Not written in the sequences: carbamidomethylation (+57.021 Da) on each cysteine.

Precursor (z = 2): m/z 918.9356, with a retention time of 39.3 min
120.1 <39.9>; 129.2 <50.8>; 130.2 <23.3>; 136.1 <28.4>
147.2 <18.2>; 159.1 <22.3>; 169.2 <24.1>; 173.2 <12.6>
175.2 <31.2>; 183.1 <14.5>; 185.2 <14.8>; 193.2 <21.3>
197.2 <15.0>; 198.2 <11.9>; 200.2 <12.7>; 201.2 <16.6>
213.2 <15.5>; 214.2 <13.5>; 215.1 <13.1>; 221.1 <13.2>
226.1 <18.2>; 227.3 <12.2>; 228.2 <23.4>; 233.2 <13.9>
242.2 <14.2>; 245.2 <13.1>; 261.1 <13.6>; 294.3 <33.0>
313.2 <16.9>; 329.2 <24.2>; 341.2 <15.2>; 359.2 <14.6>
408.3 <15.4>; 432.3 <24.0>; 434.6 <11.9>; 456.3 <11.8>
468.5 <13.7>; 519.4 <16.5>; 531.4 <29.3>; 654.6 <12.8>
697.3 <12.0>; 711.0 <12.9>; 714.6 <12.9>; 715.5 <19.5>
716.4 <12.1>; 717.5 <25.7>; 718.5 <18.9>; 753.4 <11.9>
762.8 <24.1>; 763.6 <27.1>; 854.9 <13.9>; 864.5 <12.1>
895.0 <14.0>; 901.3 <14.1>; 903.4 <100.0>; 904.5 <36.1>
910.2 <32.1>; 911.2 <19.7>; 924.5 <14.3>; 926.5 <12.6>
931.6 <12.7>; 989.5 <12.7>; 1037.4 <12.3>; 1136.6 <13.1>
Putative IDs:
1. KPQSLFQYCFEDFK - 0.90
Chemical formula: C86H121N19O24S; Theoretical neutral mass: 1835.8553 Da; Precursor error: +0.8 ppm; Matched intensity: 20%; Cleavages seen: 5 of 13; Protein: Thymidylate synthase (thyA, P57515); Protein positions: 235-248; Observed mass: 1835.857 Da; Order not fixed by the main ion series: Q3-F6, Q7-D12
Fragment annotation: 129.2 y1-H2O, 120.1 imm. F, 294.3 y2, 910.2 precursor-H2O++, 136.1 imm. Y, 226.1 b2, 147.2 y1, 854.9 y13++, 1136.6 y8

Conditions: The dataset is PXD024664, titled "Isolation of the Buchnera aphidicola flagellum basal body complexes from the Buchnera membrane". The sample analysed here came from Buchnera aphidicola str. APS (Acyrthosiphon pisum). Enzymatic digestion was performed using trypsin. Run on Orbitrap Fusion. Expect fragment mass errors of up to 0.5 m/z.